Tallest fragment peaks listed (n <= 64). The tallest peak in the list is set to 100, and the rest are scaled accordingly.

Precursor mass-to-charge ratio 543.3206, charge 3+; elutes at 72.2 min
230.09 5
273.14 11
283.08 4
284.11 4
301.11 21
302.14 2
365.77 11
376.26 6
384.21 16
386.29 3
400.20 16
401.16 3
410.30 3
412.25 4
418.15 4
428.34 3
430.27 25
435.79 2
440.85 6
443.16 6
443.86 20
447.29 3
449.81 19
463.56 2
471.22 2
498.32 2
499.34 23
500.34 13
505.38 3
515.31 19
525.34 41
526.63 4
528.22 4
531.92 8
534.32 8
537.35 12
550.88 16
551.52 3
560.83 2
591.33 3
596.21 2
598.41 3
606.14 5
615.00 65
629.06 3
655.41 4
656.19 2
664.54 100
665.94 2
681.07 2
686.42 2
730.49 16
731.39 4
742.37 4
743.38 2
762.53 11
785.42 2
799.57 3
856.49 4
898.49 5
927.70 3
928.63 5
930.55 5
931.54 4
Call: NWVQTLRPVSAK[TMT6plex] [0.99]
PTMs: a TMT 6/10/11-plex tag on K12
Intensity explained: 62%
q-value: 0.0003
Taxon: Homo sapiens
Annotated peaks: 664.54 -> y10++, 615.00 -> y9++, 430.27 -> y2-NH3, 301.11 -> b2, 443.86 -> y6++, 449.81 -> b7++, 400.20 -> b3, 550.88 -> y8++, 730.49 -> y5, 537.35 -> precursor-H2O+++, 365.77 -> y5++, 273.14 -> a2, 534.32 -> y3, 376.26 -> y1, 898.49 -> b7, 284.11 -> b2-NH3, 283.08 -> b2-H2O, 731.39 -> y5 isotope, 742.37 -> b6, 528.22 -> b4, 591.33 -> b10++, 447.29 -> y2, 401.16 -> b3 isotope, 498.32 -> b8++, 743.38 -> b6 isotope

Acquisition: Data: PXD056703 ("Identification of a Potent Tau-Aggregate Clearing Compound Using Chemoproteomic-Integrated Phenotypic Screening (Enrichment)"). The sample comes from Homo sapiens. Chemoproteomic target identification for a tau-aggregate clearing compound: SH-SY5Y cells were treated with photoaffinity/alkyne probe compounds with or without excess competitor compound, and probe-labelled proteins were enriched and quantified by TMT multiplexing. The study aims to find the protein targets (e.g. ER thioredoxin-domain proteins) that mediate tau aggregate clearance. Conditions of this sample: strain: SH-SY5Y; material: cell lysate; extract: streptavidin enrichment of probe-labelled proteins. The digest was prepared with trypsin. Instrument: Orbitrap Fusion Lumos; fragmentation: CID. The fragment scans are low resolution (about ±0.5 m/z).